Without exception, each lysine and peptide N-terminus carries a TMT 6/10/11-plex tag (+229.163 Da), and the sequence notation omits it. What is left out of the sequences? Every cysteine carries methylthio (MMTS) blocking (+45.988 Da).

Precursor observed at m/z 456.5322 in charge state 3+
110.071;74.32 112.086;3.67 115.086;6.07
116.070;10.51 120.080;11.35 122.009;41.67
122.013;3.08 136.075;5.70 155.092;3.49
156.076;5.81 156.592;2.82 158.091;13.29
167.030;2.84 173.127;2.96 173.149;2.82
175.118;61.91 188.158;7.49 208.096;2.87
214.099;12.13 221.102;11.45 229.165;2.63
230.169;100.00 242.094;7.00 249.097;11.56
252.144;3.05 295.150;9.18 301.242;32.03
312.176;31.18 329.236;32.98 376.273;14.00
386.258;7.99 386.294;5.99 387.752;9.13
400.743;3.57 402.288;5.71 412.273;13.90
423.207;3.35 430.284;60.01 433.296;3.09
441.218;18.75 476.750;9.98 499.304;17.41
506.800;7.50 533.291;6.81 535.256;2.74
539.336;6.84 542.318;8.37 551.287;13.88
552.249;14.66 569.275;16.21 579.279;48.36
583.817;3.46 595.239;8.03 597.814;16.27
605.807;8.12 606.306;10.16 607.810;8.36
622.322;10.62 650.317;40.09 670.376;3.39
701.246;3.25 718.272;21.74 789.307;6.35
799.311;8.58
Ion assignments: y1 +R 175.118, y2 +H 312.176, y2²⁺ 156.592, y3 +E 441.218, y4 +Q 569.275, y5 +C 718.272, y6 +A 789.307, b1 +V 329.236, b2 +T 430.284, b3 +C 579.279, b4 +A 650.317, b5 +C 799.311, y1-NH3 158.091, y2-NH3 295.150, y3-H2O 423.207, y4-NH3 552.249, y5-NH3 701.246, b2-H2O 412.273, a1 301.242, a2 402.288, a3 551.287, a4 622.322, H immonium 110.071, R-NH3 immonium 112.086, cleaved tag 230.169
What it could be:
- VTCACQEHR, 99%
Modifications: only the fixed ones
Formula: C50[13C]4H91N16[15N]O16S4
Precursor mass error: -5.1 ppm
Matched intensity: 67%
Precursor neutral mass: 1366.575 Da

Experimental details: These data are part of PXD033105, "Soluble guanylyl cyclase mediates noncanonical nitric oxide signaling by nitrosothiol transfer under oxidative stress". Species in the dataset: Mus musculus and Rattus norvegicus. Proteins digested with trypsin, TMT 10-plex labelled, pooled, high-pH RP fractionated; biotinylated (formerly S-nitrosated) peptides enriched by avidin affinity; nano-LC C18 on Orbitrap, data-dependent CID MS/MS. The digestion used trypsin. Note that the instrument was Q Exactive HF.